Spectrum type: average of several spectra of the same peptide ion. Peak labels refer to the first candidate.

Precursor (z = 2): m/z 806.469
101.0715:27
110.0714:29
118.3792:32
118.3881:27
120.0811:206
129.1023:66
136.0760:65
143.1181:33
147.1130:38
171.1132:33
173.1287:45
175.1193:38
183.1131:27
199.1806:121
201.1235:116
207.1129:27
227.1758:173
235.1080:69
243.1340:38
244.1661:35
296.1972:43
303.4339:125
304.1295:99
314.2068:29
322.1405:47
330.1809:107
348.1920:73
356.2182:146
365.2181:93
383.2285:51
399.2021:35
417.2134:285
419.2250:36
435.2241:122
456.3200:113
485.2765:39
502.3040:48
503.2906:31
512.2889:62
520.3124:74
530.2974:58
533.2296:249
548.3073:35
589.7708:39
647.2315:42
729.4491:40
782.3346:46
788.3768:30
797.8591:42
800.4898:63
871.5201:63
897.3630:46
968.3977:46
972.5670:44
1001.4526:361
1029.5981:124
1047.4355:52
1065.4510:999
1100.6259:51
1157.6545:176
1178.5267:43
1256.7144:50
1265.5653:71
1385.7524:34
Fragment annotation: y1 +K 147.1130 | y4 +PVL 456.3200 | y7 +TTA 729.4491 | y8 +A 800.4898 | y9 +A 871.5201 | y10 +T 972.5670 | y11 +G 1029.5981 | y12 +A 1100.6259 | y13 +G 1157.6545 | y14 +V 1256.7144 | y15 +E 1385.7524 | b2 +IL 227.1758 | b3 +E 356.2182 | y1-H2O 129.1023 | a2 199.1806
Top candidate: ILEVGAGTAATTAPVLK - very strong, 99%
Mods: none | Calculated monoisotopic mass: 1610.9243 Da | Matched intensity: 23% | Bond coverage: 11 of 16

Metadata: This sample is of Escherichia coli origin. MS2 fragmentation method: HCD.